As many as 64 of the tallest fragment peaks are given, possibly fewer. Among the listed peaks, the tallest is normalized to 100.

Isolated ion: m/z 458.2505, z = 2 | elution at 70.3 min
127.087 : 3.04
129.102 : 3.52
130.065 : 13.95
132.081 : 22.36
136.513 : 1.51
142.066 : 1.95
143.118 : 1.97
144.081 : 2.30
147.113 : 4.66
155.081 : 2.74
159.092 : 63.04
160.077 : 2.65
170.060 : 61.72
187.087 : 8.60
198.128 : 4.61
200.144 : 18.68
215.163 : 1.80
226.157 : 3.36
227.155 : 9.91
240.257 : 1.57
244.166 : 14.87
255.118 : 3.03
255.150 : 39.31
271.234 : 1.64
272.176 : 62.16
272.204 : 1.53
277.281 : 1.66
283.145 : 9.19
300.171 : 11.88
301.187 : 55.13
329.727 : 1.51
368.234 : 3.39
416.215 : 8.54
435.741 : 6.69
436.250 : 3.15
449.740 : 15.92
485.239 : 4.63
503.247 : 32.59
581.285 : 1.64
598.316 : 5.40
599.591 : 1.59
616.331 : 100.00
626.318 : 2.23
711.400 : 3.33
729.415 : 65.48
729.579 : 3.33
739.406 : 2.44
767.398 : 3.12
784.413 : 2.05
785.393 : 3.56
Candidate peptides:
1) WLLSDGPK | very strong
Modifications: none
Calculated mass: 914.4862 Da
Precursor mass error: +0.3 ppm
Matched intensity: 65%
Bond coverage: 7 of 7
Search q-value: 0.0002
Source protein: Uncharacterized protein (RvY_14833-1, A0A1D1VUF8)
Residues: 199-206
Marked peaks: 127.09 [internal-GP-CO], 129.10 [y1-H2O], 147.11 [y1], 155.08 [internal-GP], 159.09 [immonium W], 226.16 [y2-H2O], 244.17 [y2], 272.18 [a2], 300.17 [b2], 301.19 [y3], 416.22 [y4], 449.74 [precursor-NH3^2], 485.24 [y5-H2O], 503.25 [y5], 598.32 [y6-H2O], 616.33 [y6], 711.40 [y7-H2O], 729.42 [y7]

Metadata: Species listed for the study: Ramazzottius varieornatus and Hypsibius exemplaris. Conditions of this sample: material: storage cells; treatment: starved 48 h. The protein sample was treated with trypsin for digestion. The fragmentation method was HCD, and the measurements were made on Orbitrap Exploris 480.